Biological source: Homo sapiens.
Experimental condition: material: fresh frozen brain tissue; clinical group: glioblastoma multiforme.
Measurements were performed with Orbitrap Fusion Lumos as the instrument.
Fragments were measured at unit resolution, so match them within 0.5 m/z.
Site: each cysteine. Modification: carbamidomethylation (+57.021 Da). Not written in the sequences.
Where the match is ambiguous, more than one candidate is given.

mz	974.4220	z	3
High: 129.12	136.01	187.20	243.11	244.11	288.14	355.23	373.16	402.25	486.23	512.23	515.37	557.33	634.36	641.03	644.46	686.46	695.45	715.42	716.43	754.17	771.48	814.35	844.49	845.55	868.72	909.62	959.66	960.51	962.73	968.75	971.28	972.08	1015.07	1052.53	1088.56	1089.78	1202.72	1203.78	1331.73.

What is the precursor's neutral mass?
From (m/z − 1.00728) × 3 we get 2920.244 Da.

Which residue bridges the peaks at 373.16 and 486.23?
A residue mass of 113.08, that of leucine or isoleucine (L/I), matches the observed gap of 113.07.

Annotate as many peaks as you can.
373.16 -> b3+, 244.11 -> b2+, 1202.72 -> y10+, 959.66 -> y8+, 715.42 -> y6+, 971.28 -> y18++, 486.23 -> b4+, 1203.78 -> y10+ 13C, 644.46 -> y5+, 515.37 -> y4+, 402.25 -> y3+, 716.43 -> y6+ 13C, 1331.73 -> y11+, 1088.56 -> y9+, 557.33 -> b5+, 187.20 -> b3++, 845.55 -> y15++, 844.49 -> y7+, 968.75 -> parent-H2O+++, 868.72 -> b17-H3PO4++, 355.23 -> b3-H2O+, 814.35 -> b7+, 960.51 -> y8+ 13C, 288.14 -> y2+

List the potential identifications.
DQELAQES(+79.97)PPGMAGVENEDEAELNLR - 0.99

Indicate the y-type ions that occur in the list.
y2, y3, y4, y5, y6, y7, y8, y9, y10, y11, y15 and y18.

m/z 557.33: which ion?
The peak at m/z 557.33 is assigned to b5+, which represents the first 5 residues (DQELA), charge 1+.

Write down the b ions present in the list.
b2, b3, b4, b5 and b7.

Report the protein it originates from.
Nestin (NES, P48681), residues 958 to 983.